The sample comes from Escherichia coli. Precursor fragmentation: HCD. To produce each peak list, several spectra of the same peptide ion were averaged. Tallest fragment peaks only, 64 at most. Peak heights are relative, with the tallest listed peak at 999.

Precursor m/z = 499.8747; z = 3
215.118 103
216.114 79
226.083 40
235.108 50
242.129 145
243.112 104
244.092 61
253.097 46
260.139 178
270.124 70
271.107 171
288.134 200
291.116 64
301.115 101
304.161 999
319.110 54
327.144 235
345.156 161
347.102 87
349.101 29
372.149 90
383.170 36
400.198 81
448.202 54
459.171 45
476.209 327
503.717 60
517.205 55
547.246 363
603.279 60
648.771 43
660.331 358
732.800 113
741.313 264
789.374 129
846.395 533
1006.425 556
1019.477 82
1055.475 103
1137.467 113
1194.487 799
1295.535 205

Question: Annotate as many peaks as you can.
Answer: 304.161 is y2+ +ER | 476.209 is y4+ +GD | 547.246 is y5+ +A | 660.331 is y6+ +L | 789.374 is y7+ +E | 846.395 is y8+ +G | 1006.425 is y9+ +C(+57.02) | 503.717 is y9++ | 288.134 is b2+ +WT | 345.156 is b3+ +G | 270.124 is b2-H2O+ | 327.144 is b3-H2O+ | 260.139 is a2+ | 244.092 is int(AGD) | 347.102 is int(C(+57.02)GE)

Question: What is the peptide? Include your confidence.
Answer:
* WTGM(+15.99)C(+57.02)GELAGDER: near certain

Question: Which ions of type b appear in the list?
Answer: b2 and b3.